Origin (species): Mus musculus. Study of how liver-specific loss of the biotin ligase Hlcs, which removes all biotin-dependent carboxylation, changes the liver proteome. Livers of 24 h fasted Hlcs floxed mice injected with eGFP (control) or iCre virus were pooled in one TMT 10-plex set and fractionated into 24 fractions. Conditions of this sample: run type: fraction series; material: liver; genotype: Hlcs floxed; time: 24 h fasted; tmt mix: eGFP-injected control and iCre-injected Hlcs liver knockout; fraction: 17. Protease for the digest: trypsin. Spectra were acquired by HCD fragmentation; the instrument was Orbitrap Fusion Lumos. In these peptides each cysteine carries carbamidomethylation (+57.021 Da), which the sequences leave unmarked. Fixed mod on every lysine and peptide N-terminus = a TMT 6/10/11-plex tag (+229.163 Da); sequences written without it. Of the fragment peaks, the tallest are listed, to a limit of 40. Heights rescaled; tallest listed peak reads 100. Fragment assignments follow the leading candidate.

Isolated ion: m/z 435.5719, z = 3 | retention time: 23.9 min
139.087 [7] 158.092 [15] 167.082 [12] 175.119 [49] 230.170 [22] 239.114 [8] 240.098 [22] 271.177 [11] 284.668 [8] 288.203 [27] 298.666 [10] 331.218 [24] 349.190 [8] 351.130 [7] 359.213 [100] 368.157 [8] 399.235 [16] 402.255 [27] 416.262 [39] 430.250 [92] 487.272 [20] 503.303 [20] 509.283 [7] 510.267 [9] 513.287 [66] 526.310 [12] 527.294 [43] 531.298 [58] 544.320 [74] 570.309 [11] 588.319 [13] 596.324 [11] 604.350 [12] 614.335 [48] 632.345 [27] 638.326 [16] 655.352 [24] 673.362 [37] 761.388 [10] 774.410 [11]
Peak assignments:
175.12,y1
288.20,y2
416.26,y3
544.32,y4
673.36,y5
774.41,y6
359.21,b1
430.25,b2
531.30,b3
632.35,b4
761.39,b5
158.09,y1-NH3
271.18,y2-NH3
399.24,y3-NH3
526.31,y4-H2O
527.29,y4-NH3
655.35,y5-H2O
513.29,b3-H2O
614.34,b4-H2O
331.22,a1
402.26,a2
503.30,a3
604.35,a4
230.17,whole tag
Top hit: EATTEQQLR - 99%
Modifications: only the fixed ones
Elemental formula: C51[13C]4H94N15[15N]O20
Precursor error: +0.3 ppm
Share of listed intensity explained: 83%
Backbone bonds with an ion: 8 of 8
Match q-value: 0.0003
Protein: Betaine--homocysteine S-methyltransferase 1 (Bhmt, O35490)
Residues: 387-395
Neutral mass: 1303.694 Da
Order not fixed by the main ion series: none